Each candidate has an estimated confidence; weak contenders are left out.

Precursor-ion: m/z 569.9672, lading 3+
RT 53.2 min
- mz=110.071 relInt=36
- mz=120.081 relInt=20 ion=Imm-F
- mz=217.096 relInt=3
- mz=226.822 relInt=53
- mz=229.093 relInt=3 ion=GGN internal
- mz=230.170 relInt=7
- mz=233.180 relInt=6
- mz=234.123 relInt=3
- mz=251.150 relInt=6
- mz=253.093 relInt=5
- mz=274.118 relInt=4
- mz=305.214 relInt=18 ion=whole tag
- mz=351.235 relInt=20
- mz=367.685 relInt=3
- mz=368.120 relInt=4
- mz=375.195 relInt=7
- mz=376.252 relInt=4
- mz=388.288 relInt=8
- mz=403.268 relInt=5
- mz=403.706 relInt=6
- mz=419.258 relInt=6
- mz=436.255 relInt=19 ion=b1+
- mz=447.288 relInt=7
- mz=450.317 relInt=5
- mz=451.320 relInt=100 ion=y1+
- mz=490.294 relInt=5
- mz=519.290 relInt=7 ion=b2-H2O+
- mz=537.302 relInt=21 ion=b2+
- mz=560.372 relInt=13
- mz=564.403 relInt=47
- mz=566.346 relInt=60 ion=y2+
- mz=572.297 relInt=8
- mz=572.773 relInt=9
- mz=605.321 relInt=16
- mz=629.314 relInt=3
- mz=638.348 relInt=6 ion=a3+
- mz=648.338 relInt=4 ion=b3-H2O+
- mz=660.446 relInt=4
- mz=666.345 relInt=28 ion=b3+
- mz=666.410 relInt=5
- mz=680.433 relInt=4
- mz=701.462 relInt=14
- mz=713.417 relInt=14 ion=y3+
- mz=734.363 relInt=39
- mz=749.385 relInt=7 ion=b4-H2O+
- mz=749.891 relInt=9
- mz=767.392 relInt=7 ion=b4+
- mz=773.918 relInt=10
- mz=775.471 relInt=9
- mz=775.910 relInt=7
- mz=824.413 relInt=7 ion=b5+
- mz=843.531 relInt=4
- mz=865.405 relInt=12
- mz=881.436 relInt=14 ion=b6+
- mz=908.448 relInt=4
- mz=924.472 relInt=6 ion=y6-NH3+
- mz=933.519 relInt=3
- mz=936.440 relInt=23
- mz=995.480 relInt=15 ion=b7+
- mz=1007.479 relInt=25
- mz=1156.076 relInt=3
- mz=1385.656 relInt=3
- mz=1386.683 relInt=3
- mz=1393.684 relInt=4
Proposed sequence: [+304.2071]-MTETGGNFDK[+304.2071] (0.99)
Modified residues: a TMTpro tag on the N-terminus and a TMTpro tag on K10; Formula: C61[13C]14H120N14[15N]4O24S; Calculated mass: 1706.8795 Da; Mass error: +0.2 ppm; Bond coverage: 9 of 9; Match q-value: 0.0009; Residues whose order the peaks leave open: none
Likely co-fragmented peptide: [+304.2071]-NADEMAAHLK[+304.2071], 3+, precursor 569.98. Ions: 490.294 = b2+, 564.403 = y2+, 605.321 = b3+, 701.462 = y3+, 734.363 = b4+, 843.531 = y5+, 865.405 = b5+, 936.440 = b6+, 1007.479 = b7+

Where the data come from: Digestion of the proteins employed trypsin. These spectra were measured on Orbitrap Fusion Lumos.